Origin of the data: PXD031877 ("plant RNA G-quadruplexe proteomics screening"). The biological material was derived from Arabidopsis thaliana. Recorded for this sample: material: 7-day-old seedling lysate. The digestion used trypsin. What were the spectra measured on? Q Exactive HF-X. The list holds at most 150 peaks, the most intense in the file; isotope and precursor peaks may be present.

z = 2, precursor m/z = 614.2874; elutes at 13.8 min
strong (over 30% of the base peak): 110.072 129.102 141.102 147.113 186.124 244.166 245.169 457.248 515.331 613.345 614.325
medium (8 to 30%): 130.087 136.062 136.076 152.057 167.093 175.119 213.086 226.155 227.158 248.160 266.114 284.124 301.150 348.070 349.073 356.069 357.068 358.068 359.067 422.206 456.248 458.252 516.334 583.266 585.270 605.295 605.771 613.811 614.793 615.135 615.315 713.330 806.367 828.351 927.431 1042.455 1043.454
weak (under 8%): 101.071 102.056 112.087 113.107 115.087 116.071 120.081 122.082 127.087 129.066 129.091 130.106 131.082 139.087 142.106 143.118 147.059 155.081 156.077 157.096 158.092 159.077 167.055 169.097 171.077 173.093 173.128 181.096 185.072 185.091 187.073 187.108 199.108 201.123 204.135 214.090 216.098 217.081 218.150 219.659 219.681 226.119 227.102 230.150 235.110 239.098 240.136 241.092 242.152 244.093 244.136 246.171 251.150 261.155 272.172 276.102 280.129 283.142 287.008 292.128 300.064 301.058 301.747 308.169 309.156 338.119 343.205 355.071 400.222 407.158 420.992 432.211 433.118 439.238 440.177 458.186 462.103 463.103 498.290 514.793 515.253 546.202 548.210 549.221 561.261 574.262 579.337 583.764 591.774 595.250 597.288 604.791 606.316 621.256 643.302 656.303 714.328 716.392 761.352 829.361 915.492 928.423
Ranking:
* [+57.0215]-KDVDAAYM[+15.9949]NK (75%)
* K[+57.0215]DVDAAYM[+15.9949]NK (15%)
Neutral mass: 1226.560 Da
Peaks accounted for, assuming the first:
147.113 → y1
261.155 → y2
713.330 → y6
828.351 → y7
927.431 → y8
1042.455 → y9
186.124 → b1
301.150 → b2
400.222 → b3
515.253 → b4
129.102 → y1-18
130.087 → y1-17
283.142 → b2-18
284.124 → b2-17
605.771 → precursor-17^2
136.076 → Imm-Y
130.106 → y1-18+i
714.328 → y6+i
829.361 → y7+i
1043.454 → y9+i